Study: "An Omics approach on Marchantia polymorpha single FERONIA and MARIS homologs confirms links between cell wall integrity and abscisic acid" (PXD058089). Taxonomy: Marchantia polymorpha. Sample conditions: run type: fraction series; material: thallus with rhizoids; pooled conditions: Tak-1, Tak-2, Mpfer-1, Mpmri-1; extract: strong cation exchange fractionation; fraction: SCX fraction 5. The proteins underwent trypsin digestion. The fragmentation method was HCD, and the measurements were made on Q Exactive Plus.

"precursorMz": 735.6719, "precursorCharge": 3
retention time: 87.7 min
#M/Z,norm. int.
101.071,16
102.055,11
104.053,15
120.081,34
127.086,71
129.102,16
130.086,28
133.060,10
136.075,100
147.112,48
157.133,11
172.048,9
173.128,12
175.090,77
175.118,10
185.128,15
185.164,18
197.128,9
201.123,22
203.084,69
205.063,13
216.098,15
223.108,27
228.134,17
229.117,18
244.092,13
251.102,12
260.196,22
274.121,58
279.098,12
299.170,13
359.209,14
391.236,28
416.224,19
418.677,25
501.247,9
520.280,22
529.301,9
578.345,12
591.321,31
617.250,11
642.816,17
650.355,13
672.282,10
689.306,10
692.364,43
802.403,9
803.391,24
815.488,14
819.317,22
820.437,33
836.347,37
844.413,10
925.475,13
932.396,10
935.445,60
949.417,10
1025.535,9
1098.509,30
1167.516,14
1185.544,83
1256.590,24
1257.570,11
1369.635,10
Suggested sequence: AMALNMGM(ox)LASYDQTAEMLK, probable
Molecular formula: C92H153N23O31S4
Monoisotopic mass: 2203.9986 Da
Error: -2.1 ppm
Explained intensity: 72%
Bond coverage: 15 of 19
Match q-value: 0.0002
Protein: Uncharacterized protein (AXG93_1615s1000, A0A176VUL2)
Neutral mass: 2203.994 Da
Order not shown by the fragments: A1-M2, L4-N5, M6-G7, D13-Q14
Annotated peaks: 147.112 y1, 260.196 y2, 391.236 y3, 520.280 y4, 591.321 y5, 692.364 y6, 935.445 y8, 1098.509 y9, 1185.544 y10, 1256.590 y11, 203.084 b2, 274.121 b3, 501.247 b5, 689.306 b7, 836.347 b8, 949.417 b9, 129.102 y1-18, 130.086 y1-17, 802.403 y7-18, 803.391 y7-17, 1167.516 y10-18, 672.282 b7-17, 819.317 b8-17, 932.396 b9-17, 175.090 a2, 157.133 internal AL-28, 185.128 internal AL, 205.063 internal GM(ox), 216.098 internal DQ-28, 223.108 internal SY-28, 228.134 internal LN, 244.092 internal DQ, 251.102 internal SY, 279.098 internal YD, 299.170 internal ALN, 101.071 immonium Q, 102.055 immonium E, 104.053 immonium M, 136.075 immonium Y